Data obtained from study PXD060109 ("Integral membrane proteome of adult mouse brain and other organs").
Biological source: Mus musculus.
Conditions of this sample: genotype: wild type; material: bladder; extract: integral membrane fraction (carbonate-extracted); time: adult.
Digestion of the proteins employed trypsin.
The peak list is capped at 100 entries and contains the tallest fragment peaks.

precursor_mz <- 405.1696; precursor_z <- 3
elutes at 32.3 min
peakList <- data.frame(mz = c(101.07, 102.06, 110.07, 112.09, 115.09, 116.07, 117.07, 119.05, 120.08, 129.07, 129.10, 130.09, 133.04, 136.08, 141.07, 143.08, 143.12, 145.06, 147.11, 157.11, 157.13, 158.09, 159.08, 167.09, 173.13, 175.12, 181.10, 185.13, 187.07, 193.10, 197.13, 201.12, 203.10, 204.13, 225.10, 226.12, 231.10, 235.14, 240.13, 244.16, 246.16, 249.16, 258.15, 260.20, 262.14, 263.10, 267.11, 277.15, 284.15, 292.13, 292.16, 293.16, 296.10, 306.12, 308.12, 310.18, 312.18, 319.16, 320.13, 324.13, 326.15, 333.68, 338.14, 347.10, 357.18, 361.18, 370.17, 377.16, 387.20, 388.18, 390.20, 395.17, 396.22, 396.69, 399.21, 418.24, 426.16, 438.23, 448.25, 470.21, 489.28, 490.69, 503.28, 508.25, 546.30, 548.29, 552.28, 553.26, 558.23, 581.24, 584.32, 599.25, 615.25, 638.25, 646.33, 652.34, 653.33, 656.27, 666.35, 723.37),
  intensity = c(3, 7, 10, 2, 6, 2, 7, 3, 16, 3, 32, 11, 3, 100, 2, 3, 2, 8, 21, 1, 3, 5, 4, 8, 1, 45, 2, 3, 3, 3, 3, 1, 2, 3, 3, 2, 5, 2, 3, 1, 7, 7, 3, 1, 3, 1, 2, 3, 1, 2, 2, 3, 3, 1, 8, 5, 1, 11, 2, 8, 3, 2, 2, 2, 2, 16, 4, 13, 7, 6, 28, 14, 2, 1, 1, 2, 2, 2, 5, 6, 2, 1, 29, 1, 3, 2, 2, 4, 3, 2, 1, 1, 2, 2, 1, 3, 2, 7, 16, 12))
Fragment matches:
136.08	imm Y
129.10	y1-18
147.11	y1
395.17	b3
377.16	b3-18
130.09	y1-17
110.07	imm H
167.09	a1
324.13	b2
102.06	imm E
656.27	y5
470.21	y3
310.18	y2
133.04	imm C(cam)
558.23	b4
638.25	y5-18
292.16	y2-18
581.24	y4-18
347.10	internal GEC[Carbamidomethyl]
615.25	b5
292.13	internal AYG
599.25	y4
306.12	b2-18
Proposed peptide: [Carbamidomethyl]-HEAYGEC[Carbamidomethyl]YK (very low, 35%); or H[Carbamidomethyl]EAYGEC[Carbamidomethyl]YK (very low, 25%); or HE[Carbamidomethyl]AYGEC[Carbamidomethyl]YK (very low, 15%); or something else (very low, 25%)
Same sequence; the site is what is uncertain.
Neutral mass: 1212.487 Da